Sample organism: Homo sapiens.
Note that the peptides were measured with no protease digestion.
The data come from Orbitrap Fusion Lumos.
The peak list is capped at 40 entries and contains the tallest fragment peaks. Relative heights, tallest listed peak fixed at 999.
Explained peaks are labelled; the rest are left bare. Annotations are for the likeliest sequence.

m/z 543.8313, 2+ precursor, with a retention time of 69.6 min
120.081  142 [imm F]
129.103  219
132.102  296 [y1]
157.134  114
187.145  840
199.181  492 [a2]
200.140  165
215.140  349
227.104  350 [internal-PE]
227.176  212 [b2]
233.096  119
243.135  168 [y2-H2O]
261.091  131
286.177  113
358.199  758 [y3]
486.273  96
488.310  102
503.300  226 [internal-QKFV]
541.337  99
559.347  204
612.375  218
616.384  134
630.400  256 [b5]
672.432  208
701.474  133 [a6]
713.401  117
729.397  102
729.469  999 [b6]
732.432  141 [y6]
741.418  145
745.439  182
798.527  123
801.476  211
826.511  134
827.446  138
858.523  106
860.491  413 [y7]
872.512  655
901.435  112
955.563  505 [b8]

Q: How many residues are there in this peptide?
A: The peptide has 9 residues.

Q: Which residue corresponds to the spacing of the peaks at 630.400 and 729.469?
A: The residue mass of valine (V) is 99.068, which matches the gap of 99.069.

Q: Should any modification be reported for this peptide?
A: None to report.

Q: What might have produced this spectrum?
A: LLQKFVPEI [99%]